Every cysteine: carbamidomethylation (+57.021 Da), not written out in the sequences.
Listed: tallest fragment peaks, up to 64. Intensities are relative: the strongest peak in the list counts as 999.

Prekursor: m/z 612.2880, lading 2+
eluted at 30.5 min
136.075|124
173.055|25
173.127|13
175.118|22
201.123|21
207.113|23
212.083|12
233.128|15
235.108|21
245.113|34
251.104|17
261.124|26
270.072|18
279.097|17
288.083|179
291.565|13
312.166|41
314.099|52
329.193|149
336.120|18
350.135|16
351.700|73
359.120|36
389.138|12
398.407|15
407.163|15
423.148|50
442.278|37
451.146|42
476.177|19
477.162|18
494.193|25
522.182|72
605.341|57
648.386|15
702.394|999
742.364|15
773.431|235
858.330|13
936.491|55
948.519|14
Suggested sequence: N[+0.9840]GDYAPYLPGR
Estimated confidence: very strong
PTMs: deamidation on N1
Theoretical neutral mass: 1222.5619 Da
Share of listed intensity explained: 87%
Bonds covered: 8 of 10
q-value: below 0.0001
Protein: Bacterial extracellular solute-binding protein (FEAC_15970, A0A0D8FTR0)
Location: 177-187
Organism: Ferrimicrobium acidiphilum
Precursor neutral mass: 1222.561 Da
Fragment ions: 702.394 -> y6, 773.431 -> y7, 288.083 -> b3, 329.193 -> y3, 136.075 -> Y immonium, 351.700 -> y6++, 522.182 -> b5, 605.341 -> y5, 936.491 -> y8, 423.148 -> a4, 451.146 -> b4, 312.166 -> y3-NH3, 442.278 -> y4, 261.124 -> int. PY, 173.055 -> b2, 207.113 -> int. YA-CO, 175.118 -> y1, 235.108 -> int. YA, 336.120 -> int. GDY, 270.072 -> b3-H2O, 251.104 -> int. DY-CO, 279.097 -> int. DY, 350.135 -> int. DYA, 233.128 -> int. PY-CO

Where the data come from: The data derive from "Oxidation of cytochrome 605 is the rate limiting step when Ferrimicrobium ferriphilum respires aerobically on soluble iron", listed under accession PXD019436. Source organism: Ferrimicrobium acidiphilum DSM 19497. The sample: strain: DSM 19497; material: cells. Cleavage enzyme: trypsin. Precursors were fragmented using HCD; instrument: Orbitrap Fusion.